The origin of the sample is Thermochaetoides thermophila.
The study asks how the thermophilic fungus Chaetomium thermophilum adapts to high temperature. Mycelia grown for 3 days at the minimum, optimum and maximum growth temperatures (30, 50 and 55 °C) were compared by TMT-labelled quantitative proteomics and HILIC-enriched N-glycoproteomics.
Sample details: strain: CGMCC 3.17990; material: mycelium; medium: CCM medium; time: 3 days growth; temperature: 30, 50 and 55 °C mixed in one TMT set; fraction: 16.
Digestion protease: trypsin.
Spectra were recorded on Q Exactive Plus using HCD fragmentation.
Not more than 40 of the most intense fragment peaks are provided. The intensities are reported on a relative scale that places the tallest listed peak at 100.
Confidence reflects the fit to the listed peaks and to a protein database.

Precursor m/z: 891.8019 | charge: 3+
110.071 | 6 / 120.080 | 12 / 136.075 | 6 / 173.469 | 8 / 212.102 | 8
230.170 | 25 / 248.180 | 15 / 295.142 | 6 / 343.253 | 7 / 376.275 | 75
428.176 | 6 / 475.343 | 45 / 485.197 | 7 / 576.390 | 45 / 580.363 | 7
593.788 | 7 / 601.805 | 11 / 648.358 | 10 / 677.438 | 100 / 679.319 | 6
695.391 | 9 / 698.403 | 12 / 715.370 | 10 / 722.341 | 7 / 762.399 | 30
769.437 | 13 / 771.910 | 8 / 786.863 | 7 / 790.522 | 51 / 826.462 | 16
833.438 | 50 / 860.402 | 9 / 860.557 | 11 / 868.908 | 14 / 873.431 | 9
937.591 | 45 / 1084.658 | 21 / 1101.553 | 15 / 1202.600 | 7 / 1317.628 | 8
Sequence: (tmt)-LSM(ox)ANAGPNTN(deam)GSQFFITTVK(tmt) (prob. 95%)
PTMs: a TMT 6/10/11-plex tag on the N-terminus, oxidation on M3, deamidation on N11 and a TMT 6/10/11-plex tag on K21 | Molecular formula: C112[13C]8H191N27[15N]2O37S | Cleavages seen: 14 of 20 | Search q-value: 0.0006 | Protein: Peptidyl-prolyl cis-trans isomerase (CTHT_0055370, G0SBZ8) | Position in protein: 159-179 | Precursor neutral mass: 2672.384 Da | Order taken from the database: S2-A4, G7-N9, G12-Q14
Ions assigned: y1 at 376.275, y2 at 475.343, y3 at 576.390, y4 at 677.438, y5 at 790.522, y6 at 937.591, y7 at 1084.658, b1 at 343.253, b4 at 648.358, b5 at 762.399, b6 at 833.438, b9 at 1101.553, b10 at 1202.600, b11 at 1317.628, b5-CH4SO at 698.403, b6-CH4SO at 769.437, b7-CH4SO at 826.462, b7-NH3 at 873.431, internal PN at 212.102, internal FF at 295.142, internal PNTN(deam) at 428.176, internal PNTN(deam)G at 485.197, imm(F) at 120.080, intact tag at 230.170